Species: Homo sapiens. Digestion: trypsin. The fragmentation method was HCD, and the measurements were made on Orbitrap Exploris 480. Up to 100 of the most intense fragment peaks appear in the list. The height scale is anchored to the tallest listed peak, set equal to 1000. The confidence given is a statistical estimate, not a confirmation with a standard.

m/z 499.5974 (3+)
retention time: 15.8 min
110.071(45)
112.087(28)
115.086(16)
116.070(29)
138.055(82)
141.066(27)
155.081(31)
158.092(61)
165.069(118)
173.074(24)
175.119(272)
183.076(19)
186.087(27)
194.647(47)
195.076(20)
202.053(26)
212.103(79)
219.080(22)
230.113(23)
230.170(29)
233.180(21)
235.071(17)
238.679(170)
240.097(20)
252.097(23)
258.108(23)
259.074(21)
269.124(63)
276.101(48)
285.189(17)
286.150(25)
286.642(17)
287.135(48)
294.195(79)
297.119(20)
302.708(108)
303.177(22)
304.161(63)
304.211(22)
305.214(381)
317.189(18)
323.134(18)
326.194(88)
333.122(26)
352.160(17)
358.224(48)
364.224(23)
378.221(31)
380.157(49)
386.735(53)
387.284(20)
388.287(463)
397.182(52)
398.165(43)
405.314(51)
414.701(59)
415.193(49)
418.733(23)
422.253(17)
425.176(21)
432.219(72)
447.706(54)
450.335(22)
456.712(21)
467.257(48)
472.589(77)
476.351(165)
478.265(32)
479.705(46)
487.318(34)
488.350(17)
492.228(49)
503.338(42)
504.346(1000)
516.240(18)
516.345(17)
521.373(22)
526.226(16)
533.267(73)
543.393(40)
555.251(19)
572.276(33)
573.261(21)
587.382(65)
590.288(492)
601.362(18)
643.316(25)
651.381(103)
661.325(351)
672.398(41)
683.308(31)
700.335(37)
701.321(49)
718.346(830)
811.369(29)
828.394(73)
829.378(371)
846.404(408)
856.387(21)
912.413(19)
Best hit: K[TMTpro]AM[Oxidation]QGAGTQER - 55%; else [TMTpro]-KAM[Oxidation]QGAGTQER - 40%
Too few site-determining ions to place the modification firmly.
Protein: Annexin A7 (ANXA7, P20073) | Position in protein: 268-278
Matched peaks under the best match:
mz,ion
112.087,imm R-NH3
158.092,y1-NH3+
175.119,y1+
186.087,QG internal
212.103,TQ-H2O internal
219.080,AM[Oxidation] internal
230.113,TQ internal
240.097,QE-H2O internal
258.108,QE internal
276.101,M[Oxidation]Q internal
286.150,y2-H2O+
286.642,y5-H2O++
287.135,y2-NH3+
304.161,y2+
305.214,tag ion
317.189,b3-H2O++
326.194,b3++
333.122,M[Oxidation]QG internal
405.314,a1+
414.701,y8-H2O++
415.193,y3-NH3+
418.733,b5++
432.219,y3+
476.351,a2+
478.265,parent-CH4SO+++
487.318,b2-NH3+
504.346,b2+
516.240,y4-NH3+
533.267,y4+
572.276,y5-H2O+
573.261,y5-NH3+
587.382,b3-CH4SO+
590.288,y5+
643.316,y6-H2O+
651.381,b3+
661.325,y6+
700.335,y7-H2O+
701.321,y7-NH3+
718.346,y7+
828.394,y8-H2O+
829.378,y8-NH3+
846.404,y8+